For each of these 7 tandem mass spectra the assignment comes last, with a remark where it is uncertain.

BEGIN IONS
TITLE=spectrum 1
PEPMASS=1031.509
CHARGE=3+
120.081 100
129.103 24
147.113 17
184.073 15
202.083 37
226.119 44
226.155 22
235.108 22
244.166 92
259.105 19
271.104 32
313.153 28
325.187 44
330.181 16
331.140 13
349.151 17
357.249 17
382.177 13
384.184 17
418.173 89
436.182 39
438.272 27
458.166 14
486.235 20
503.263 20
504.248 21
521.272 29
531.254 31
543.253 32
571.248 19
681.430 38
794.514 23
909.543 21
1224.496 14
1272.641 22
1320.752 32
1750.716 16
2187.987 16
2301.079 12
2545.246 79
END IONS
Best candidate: FSNSIPQSQTGNSETATPTNVDLPQVIPK with a sodium ion in place of a proton (+21.982 Da); the site is not settled, weak
Explained peaks: F immonium (120.081), y1-H2O (129.103), y1 (147.113), SN-H2O internal (184.073), SN internal (202.083), PQ internal (226.119), y2-H2O (226.155), b2 (235.108), y2 (244.166), GNS internal (259.105), PQS internal (313.153), PQV internal (325.187), b3-H2O (331.140), b3 (349.151), y3 (357.249), b4-H2O (418.173), b4 (436.182), LPQV internal (438.272), b5-H2O (531.254), y6 (681.430), y7 (794.514), y8 (909.543), y24²⁺ (1272.641), y12 (1320.752)

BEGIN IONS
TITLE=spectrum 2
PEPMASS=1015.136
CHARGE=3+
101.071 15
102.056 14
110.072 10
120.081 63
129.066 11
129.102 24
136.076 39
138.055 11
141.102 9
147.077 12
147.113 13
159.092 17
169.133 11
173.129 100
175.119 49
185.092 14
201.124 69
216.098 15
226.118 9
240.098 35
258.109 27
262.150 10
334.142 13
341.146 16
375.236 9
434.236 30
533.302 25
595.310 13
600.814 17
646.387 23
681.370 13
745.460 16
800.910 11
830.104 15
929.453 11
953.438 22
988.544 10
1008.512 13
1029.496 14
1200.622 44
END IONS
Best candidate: SLEQEDQEDITAFDLSPDNEVLVTASR + a sodium ion in place of a proton (+21.982 Da) (site open), weak
Explained peaks: Q immonium (101.071), E immonium (102.056), F immonium (120.081), a2 (173.129), y1 (175.119), SP internal (185.092), b2 (201.124), EQ-H2O internal (240.098), EQ internal (258.109), y2 (262.150), y4 (434.236), y5 (533.302), y11²⁺ (600.814), y6 (646.387), y7 (745.460), y9 (988.544), y11 (1200.622)

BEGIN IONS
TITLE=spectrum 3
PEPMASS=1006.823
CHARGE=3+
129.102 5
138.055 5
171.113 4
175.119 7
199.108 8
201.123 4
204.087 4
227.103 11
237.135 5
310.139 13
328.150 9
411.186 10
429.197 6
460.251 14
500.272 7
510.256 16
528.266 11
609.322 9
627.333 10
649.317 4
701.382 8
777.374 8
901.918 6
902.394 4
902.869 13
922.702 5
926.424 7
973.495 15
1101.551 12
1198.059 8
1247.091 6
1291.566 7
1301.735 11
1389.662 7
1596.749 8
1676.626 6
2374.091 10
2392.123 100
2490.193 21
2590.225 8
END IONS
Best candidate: TPETVVPTAPELQASASTDQPVTSEPTSR + a sodium ion in place of a proton (+21.982 Da) (site open), weak
Explained peaks: a2 (171.113), y1 (175.119), b2 (199.108), TV internal (201.123), PE internal (227.103), b3-H2O (310.139), b3 (328.150), b4-H2O (411.186), b4 (429.197), y4 (460.251), a5 (500.272), b5-H2O (510.256), b5 (528.266), b6-H2O (609.322), b6 (627.333), y7 (777.374), y9 (973.495), y10 (1101.551), y23-H2O (2374.091), y23 (2392.123)

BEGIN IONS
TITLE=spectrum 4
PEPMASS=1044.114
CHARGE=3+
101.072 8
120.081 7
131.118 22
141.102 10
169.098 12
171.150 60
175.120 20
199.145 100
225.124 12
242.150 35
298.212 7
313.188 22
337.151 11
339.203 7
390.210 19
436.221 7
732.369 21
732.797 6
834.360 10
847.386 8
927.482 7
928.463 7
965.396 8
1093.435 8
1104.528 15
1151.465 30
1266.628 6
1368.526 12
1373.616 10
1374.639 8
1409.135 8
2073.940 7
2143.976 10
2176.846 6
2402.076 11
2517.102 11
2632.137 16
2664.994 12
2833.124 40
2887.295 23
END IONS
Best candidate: VVVPATEEEAEVDEFPTDGEMSAQEEDR and a sodium ion in place of a proton (+21.982 Da), position not fixed by the fragments, weak
Explained peaks: Q immonium (101.072), F immonium (120.081), PA-CO internal (141.102), PA internal (169.098), a2 (171.150), y1 (175.120), b2 (199.145), b3 (298.212), y13²⁺ (732.797), y7 (834.360), y8 (965.396), y10 (1151.465), y24²⁺ (1368.526), y19 (2176.846), y23 (2664.994), y25 (2833.124)

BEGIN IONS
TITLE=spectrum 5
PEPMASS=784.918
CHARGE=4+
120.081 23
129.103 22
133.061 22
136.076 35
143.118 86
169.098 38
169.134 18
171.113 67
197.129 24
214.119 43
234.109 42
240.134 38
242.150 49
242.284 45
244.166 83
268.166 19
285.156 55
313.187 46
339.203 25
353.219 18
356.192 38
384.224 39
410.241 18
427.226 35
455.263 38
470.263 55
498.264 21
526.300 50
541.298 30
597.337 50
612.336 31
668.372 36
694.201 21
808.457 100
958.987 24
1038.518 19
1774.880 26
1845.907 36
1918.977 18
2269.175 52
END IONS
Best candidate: AVAAAAAAAVTPAAIAAATTTLAQEEPVAAPEPK + a sodium ion in place of a proton (+21.982 Da) (site open), strong
Explained peaks: y1-H2O (129.103), a2 (143.118), PA internal (169.098), PV-CO internal (169.134), b2 (171.113), PV internal (197.129), AAA internal (214.119), PAA internal (240.134), b3 (242.150), y2 (244.166), PVA internal (268.166), AAAA internal (285.156), b4 (313.187), PVAA internal (339.203), PAAI internal (353.219), b5 (384.224), b6 (455.263), y4 (470.263), b7 (526.300), y5 (541.298), b8 (597.337), y6 (612.336), b9 (668.372), y8 (808.457), y19²⁺ (958.987), y17 (1774.880), y18 (1845.907), y23 (2269.175)

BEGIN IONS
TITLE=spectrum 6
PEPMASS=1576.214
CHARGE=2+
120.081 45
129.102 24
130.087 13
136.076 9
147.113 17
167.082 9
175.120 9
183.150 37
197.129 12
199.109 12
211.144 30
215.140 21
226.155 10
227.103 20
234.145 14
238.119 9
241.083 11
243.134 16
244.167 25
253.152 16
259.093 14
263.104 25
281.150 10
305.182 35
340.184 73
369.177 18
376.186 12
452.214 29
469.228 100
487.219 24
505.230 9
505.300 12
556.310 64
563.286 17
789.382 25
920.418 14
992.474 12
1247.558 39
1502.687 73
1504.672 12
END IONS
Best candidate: ELFDMPLEEPSSSSVPSAPEEEEETVASK selected as M+1, strong
Modified residues: none
Molecular formula: C134H208N30O55S
Explained peaks: F immonium (120.081), y1-H2O (129.102), y1-NH3 (130.087), y1 (147.113), a2 (215.140), y2 (234.145), b2 (243.134), y3 (305.182), LFD internal (376.186), PLEE internal (469.228), b4-H2O (487.219), b4 (505.230), y5 (505.300), y11 (1247.558), y14 (1502.687)

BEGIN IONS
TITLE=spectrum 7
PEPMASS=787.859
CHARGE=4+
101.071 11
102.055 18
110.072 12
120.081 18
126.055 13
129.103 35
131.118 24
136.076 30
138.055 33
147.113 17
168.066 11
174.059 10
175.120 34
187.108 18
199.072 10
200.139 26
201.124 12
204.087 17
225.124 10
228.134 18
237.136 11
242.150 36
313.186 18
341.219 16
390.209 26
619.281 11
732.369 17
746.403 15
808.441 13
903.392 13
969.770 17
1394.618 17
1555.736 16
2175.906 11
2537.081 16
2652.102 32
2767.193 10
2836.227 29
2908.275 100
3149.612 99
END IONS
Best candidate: LQAALDDEEAGGRPAMEPGNGSLDLGGDSAGR, carrying a sodium ion in place of a proton (+21.982 Da) at an undetermined site, weak
Explained peaks: Q immonium (101.071), E immonium (102.055), y1 (175.120), b2-NH3 (225.124), LGG internal (228.134), b2 (242.150), b3 (313.186), y4 (390.209), y7 (619.281), y8 (732.369), y19-NH3²⁺ (903.392), y30³⁺ (969.770), y15 (1394.618), y26 (2537.081), y27 (2652.102), y29 (2836.227)

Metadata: This one is from Homo sapiens. The sample was digested using trypsin. The instrument used was Q Exactive. Fragment peaks have been charge-reduced to 1+ wherever their charge could be determined.